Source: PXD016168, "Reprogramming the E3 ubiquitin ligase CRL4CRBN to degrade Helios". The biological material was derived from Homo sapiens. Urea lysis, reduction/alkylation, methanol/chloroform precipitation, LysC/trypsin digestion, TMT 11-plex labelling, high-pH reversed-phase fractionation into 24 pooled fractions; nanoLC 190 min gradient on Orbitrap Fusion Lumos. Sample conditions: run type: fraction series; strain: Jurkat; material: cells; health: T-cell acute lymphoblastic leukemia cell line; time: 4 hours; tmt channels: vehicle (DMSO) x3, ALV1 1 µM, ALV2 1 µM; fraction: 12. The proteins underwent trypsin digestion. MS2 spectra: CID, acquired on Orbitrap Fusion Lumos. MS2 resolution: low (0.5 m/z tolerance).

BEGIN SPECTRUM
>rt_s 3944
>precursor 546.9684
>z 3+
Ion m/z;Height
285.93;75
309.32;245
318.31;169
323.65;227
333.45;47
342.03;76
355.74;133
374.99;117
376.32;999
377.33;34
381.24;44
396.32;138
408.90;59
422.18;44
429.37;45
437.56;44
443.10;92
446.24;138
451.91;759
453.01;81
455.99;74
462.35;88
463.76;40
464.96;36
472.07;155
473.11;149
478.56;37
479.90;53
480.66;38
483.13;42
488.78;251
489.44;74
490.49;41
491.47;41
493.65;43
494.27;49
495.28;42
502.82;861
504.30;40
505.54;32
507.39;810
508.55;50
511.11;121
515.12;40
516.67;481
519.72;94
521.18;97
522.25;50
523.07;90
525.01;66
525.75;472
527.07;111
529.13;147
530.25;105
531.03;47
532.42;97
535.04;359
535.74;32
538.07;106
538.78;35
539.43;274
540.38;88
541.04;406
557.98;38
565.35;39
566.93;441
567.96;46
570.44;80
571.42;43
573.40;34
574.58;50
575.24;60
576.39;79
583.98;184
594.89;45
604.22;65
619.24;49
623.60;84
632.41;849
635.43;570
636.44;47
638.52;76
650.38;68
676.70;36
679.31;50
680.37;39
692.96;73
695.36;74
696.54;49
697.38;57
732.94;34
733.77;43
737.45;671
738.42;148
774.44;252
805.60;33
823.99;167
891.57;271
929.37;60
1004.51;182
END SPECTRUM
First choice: [TMT6plex]-YQESPGIQMK[TMT6plex]
ID confidence: very high
Mods: a TMT 6/10/11-plex tag on the N-terminus and a TMT 6/10/11-plex tag on K10
Elemental formula: C67[13C]8H121N15[15N]2O21S
Theoretical neutral mass: 1637.8853 Da
Backbone bonds with an ion: 7 of 9
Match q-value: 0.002
Protein: Probable ATP-dependent RNA helicase DDX20 (DDX20, Q9UHI6)
Taxon: Homo sapiens
Neutral mass: 1637.883 Da
Interpreted peaks:
mz,ion
318.31,y3²⁺
374.99,y4²⁺
376.32,y1
377.33,y1 iso1
446.24,b6²⁺
451.91,y6²⁺
502.82,b7²⁺
504.30,b2-NH3
507.39,y2
508.55,y2 iso1
541.04,precursor-H2O³⁺
566.93,b8²⁺
623.60,b9-H2O²⁺ or y9²⁺
632.41,b9²⁺ or b3-H2O
635.43,y3
636.44,y3 iso1
650.38,b3
737.45,b4
738.42,b4 iso1
805.60,y5
891.57,b6
1004.51,b7